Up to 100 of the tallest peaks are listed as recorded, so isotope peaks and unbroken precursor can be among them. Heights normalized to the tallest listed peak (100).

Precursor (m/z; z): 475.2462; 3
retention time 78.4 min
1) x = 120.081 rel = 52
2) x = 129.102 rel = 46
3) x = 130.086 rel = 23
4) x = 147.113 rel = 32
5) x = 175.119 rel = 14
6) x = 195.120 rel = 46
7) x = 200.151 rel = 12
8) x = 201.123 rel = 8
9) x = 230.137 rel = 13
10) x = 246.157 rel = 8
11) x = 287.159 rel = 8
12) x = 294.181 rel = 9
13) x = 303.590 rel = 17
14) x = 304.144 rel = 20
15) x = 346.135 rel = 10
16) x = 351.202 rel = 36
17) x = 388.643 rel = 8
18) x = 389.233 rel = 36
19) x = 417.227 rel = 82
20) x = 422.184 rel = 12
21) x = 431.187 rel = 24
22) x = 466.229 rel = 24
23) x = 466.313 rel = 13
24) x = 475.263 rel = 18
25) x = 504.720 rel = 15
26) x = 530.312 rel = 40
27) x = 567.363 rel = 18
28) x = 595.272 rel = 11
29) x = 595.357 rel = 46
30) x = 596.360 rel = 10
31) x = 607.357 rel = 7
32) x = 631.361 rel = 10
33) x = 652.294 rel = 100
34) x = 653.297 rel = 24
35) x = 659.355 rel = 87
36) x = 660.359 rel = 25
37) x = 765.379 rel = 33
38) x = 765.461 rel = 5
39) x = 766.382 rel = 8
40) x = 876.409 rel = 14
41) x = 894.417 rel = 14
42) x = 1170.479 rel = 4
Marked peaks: F immonium (120.08), y1-H2O+ (129.10), y1-NH3+ (130.09), y1+ (147.11), y2+ (294.18), b2+ (304.14), y3+ (351.20), a3+ (389.23), b3+ (417.23), y4+ (466.23), b4-CH4SO+ (466.31), b4+ (530.31), y5+ (595.27), b5-CH4SO+ (595.36), b5-CH4SO+ 13C (596.36), a5+ (631.36), y6+ (652.29), y6+ 13C (653.30), b5+ (659.36), b5+ 13C (660.36), y7+ (765.38), b7-CH4SO+ (765.46), y7+ 13C (766.38), y8-H2O+ (876.41), y8+ (894.42)
Leading candidate: RM[Oxidation]ILELGEDGFK (confidence 99%)
Chemical formula: C62H102N16O20S
Monoisotopic mass: 1422.7177 Da
Precursor mass error: -0.7 ppm
Intensity explained: 77%
Backbone bonds with an ion: 10 of 11
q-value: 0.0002
Source protein: Mitochondrial genome maintenance exonuclease 1 (MGME1, Q9BQP7)
Residues: 155-166
Species: Homo sapiens
Neutral mass: 1422.717 Da
Cleavage: one end was not made by the enzyme
Residues whose order the peaks leave open: R1-M2

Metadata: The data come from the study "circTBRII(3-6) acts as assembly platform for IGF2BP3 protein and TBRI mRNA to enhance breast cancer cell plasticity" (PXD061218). The analysed material came from Homo sapiens. Protein cleavage by trypsin. Spectra from Orbitrap Exploris 480, fragmentation method HCD.